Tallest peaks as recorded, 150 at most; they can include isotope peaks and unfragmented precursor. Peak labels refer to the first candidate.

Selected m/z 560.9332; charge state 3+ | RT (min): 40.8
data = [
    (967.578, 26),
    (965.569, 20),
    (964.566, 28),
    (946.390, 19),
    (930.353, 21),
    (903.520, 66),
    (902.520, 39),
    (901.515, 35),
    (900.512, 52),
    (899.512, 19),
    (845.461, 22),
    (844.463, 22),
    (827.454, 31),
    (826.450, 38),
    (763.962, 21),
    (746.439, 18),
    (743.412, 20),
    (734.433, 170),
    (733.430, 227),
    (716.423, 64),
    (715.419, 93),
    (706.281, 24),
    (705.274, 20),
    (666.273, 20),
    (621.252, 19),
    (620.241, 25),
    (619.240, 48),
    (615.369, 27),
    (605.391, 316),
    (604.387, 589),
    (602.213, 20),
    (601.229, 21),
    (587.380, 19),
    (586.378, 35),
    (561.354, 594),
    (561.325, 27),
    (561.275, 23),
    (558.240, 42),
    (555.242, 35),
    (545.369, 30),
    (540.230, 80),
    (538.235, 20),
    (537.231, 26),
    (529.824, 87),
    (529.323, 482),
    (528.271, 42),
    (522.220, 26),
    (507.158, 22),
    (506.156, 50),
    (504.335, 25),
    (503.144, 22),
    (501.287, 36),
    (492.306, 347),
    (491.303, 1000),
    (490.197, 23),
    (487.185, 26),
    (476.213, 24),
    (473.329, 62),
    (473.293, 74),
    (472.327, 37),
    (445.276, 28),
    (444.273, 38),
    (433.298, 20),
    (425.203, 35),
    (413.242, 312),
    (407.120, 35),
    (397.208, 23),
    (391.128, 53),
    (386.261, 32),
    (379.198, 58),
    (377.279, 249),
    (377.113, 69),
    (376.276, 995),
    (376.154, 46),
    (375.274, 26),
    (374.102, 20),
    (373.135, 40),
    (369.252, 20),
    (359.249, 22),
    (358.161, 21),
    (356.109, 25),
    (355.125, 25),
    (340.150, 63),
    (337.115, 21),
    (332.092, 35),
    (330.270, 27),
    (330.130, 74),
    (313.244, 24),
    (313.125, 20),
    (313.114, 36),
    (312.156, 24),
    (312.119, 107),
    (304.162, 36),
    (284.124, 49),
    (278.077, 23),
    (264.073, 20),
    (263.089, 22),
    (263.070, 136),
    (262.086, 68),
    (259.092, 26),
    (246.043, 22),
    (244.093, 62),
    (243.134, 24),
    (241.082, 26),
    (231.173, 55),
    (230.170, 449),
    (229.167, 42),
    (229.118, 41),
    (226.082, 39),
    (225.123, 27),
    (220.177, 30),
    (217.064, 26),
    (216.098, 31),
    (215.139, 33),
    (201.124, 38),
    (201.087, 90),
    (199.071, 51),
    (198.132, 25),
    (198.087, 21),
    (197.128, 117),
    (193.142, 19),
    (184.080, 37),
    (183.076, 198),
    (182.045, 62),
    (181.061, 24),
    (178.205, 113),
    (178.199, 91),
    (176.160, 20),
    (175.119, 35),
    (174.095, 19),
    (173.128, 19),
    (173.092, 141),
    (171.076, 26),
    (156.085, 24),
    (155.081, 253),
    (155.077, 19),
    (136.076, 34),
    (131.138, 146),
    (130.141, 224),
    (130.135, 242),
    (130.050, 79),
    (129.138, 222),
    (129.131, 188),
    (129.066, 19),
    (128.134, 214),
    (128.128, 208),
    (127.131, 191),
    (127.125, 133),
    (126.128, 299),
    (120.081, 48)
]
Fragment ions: [(376.276, "y(1)"), (491.303, "y(2)"), (604.387, "y(3)"), (733.430, "y(4)"), (201.087, "b(2)"), (330.130, "b(3)"), (558.240, "b(5)"), (705.274, "b(6)"), (359.249, "y(1)-17"), (473.293, "y(2)-18"), (586.378, "y(3)-18"), (715.419, "y(4)-18"), (844.463, "y(5)-18"), (183.076, "b(2)-18"), (312.119, "b(3)-18"), (425.203, "b(4)-18"), (540.230, "b(5)-18"), (930.353, "b(8)-18"), (173.092, "a(2)"), (201.124, "int. LD-28"), (215.139, "int. EL-28"), (216.098, "int. NE-28"), (225.123, "int. EL-18"), (226.082, "int. NE-18"), (229.118, "int. LD"), (241.082, "int. EE-18"), (243.134, "int. EL"), (244.093, "int. NE"), (259.092, "int. EE"), (262.086, "int. M(ox)N"), (263.070, "int. DM(ox)"), (340.150, "int. ELD-18"), (355.125, "int. NEE-18"), (358.161, "int. ELD"), (373.135, "int. NEE"), (376.154, "int. LDM(ox)"), (377.113, "int. DM(ox)N"), (391.128, "int. M(ox)NE"), (490.197, "int. LDM(ox)N"), (506.156, "int. DM(ox)NE"), (230.170, "intact tag"), (126.128, "tag reporter"), (127.125, "tag reporter"), (127.131, "tag reporter"), (128.128, "tag reporter"), (128.134, "tag reporter"), (129.131, "tag reporter"), (129.138, "tag reporter"), (130.135, "tag reporter"), (130.141, "tag reporter"), (131.138, "tag reporter"), (174.095, "a(2) M+1"), (184.080, "b(2)-18 M+1"), (231.173, "intact tag M+1"), (263.089, "int. M(ox)N M+1"), (264.073, "int. DM(ox) M+1"), (313.125, "b(3)-18 M+1"), (377.279, "y(1) M+1"), (492.306, "y(2) M+1"), (507.158, "int. DM(ox)NE M+1"), (587.380, "y(3)-18 M+1"), (605.391, "y(3) M+1"), (716.423, "y(4)-18 M+1"), (734.433, "y(4) M+1"), (845.461, "y(5)-18 M+1")]
Best candidate: EAELDM(ox)NEELDK(tmt), very high, 99%
Modifications: oxidation on M6 and a TMT 6/10/11-plex tag on K12; Formula: C66[13C]4H114N15[15N]O29S; Calculated mass: 1679.7763 Da; Mass error: +0.9 ppm; Share of listed intensity explained: 66%; Backbone bonds with an ion: 8 of 11; From protein: Platelet-activating factor acetylhydrolase IB subunit beta (Pafah1b1, P63005); Location: 34-45; Species: Mus musculus; Neutral mass: 1679.778 Da

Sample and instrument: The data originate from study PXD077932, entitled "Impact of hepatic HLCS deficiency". Organism: Mus musculus. Recorded for this sample: run type: fraction series; material: liver; genotype: Hlcs floxed; time: 24 h fasted; tmt mix: eGFP-injected control and iCre-injected Hlcs liver knockout; fraction: 10. The sample was digested using trypsin. For these measurements the instrument was Orbitrap Fusion Lumos and fragmentation was done by HCD.